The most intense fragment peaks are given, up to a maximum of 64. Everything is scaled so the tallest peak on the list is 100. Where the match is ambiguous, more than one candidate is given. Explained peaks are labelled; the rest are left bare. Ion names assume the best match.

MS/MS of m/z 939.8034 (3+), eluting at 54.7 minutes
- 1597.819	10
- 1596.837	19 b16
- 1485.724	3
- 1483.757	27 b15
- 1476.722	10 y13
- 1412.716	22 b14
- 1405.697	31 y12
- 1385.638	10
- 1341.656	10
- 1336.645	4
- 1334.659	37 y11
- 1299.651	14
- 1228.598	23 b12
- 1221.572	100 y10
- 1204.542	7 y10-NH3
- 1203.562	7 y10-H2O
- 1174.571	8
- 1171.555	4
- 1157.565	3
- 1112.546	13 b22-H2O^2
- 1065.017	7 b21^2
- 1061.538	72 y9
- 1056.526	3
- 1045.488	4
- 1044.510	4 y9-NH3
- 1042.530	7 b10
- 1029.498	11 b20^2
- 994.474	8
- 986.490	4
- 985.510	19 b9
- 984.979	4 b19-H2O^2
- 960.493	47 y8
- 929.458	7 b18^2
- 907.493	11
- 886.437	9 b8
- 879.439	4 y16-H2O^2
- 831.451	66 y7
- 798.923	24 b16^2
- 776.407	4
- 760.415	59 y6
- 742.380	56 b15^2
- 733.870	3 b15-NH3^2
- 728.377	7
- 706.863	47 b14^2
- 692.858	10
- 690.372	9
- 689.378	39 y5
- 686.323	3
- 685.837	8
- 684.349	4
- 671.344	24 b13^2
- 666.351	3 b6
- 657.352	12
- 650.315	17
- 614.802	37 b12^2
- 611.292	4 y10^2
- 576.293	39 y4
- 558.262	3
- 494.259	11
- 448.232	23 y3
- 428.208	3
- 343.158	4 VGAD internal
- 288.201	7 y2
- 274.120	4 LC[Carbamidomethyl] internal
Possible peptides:
  IAKDTHGYVGADLAALC[Carbamidomethyl]TEAALQC[Carbamidomethyl]IR, 0.50
  IAKDTHGYVGADLAAIC[Carbamidomethyl]TEAALQC[Carbamidomethyl]IR, 0.50
Leucine and isoleucine cannot be told apart here.
Precursor neutral mass: 2816.388 Da

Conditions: The digest was prepared with trypsin. Note that the instrument was Q Exactive HF.